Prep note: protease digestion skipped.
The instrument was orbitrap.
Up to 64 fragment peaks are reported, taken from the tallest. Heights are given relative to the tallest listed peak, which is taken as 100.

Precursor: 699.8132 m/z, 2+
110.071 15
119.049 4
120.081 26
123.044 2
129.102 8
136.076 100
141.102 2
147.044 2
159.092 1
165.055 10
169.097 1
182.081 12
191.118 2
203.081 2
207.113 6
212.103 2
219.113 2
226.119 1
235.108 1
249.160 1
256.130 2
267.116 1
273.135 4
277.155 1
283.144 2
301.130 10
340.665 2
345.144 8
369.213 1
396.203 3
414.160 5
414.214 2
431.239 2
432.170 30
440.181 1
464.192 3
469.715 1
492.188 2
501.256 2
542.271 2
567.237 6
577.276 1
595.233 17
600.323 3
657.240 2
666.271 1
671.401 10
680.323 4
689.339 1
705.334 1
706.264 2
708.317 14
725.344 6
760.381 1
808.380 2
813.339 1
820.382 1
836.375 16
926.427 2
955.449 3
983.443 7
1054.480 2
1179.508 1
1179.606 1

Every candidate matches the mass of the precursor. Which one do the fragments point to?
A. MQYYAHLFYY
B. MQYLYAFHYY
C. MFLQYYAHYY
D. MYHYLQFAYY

The peptide is MYHYLQFAYY (D). b and y ions that find a matching peak: 3 for A, 3 for B, 4 for C and 8 for D.

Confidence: 99%
Peak annotations: imm. H at 110.071, imm. F at 120.081, imm. Y at 136.076, y1 at 182.081, internal FA-CO at 191.118, internal AY-CO at 207.113, internal FA at 219.113, internal AY at 235.108, internal YL-CO at 249.160, a2 at 267.116, internal YH-CO at 273.135, internal YL at 277.155, internal YH at 301.130, y2 at 345.144, b3-H2O at 414.160, internal HYL at 414.214, b3 at 432.170, internal YHY at 464.192, internal HYLQ at 542.271, a4 at 567.237, internal YHYL at 577.276, b4 at 595.233, a5 at 680.323, b5 at 708.317, a6 at 808.380, b6 at 836.375, a7 at 955.449, b7 at 983.443, b8 at 1054.480